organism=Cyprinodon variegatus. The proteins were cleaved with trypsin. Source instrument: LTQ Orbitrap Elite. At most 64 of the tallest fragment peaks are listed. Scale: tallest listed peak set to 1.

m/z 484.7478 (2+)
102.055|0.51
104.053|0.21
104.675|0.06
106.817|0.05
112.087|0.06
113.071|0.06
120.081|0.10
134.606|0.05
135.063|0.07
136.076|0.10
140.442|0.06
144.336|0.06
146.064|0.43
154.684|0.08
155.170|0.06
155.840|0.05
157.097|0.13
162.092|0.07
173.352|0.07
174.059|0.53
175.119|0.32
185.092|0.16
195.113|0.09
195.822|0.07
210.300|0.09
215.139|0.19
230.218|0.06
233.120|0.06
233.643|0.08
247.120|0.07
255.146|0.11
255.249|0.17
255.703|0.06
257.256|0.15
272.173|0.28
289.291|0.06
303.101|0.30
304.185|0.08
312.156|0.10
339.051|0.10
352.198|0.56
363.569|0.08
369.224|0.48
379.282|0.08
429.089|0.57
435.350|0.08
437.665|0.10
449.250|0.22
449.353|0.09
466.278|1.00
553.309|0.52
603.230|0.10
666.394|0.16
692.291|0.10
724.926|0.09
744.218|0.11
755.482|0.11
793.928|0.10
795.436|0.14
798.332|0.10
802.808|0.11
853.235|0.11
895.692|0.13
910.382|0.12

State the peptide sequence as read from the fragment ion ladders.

Precursor neutral mass is 967.481 Da (m/z 484.7478, charge state 2+).

y ions: C-terminus first, starting mass water plus a proton (19.018):
y1 175.119: +156.101 = R
y2 272.173: +97.054 = P
y3 369.224: +97.051 = P
y4 466.278: +97.054 = P
y5 553.309: +87.031 = S
y6 666.394: +113.085 = L/I
y7 795.436: +129.042 = E
The gap from the last y ion to the whole peptide (MH+) is 173.05, which corresponds to M with the terminal +42.01

We read the b series from the N-terminus, starting from a proton (1.007):
b1 174.059: +173.052 = M with the terminal +42.01
b2 303.101: +129.042 = E

We match the spectrum to [Acetyl]-MELSPPPR, calculated mass 967.480 Da. The masses do not tell L from I, so that choice is not read from the ladders.

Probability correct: 0.99
Ions assigned: 175.119: y1 +R, 272.173: y2 +P, 369.224: y3 +P, 466.278: y4 +P, 233.643: y4^2, 553.309: y5 +S, 666.394: y6 +L, 795.436: y7 +E, 174.059: b1 +[Acetyl]-M, 303.101: b2 +E, 255.146: y2-17, 352.198: y3-17, 449.250: y4-17, 146.064: a1, 157.097: internal SP-28, 185.092: internal SP, 195.113: internal PP, 102.055: Imm-E, 104.053: Imm-M, 112.087: Imm-R-17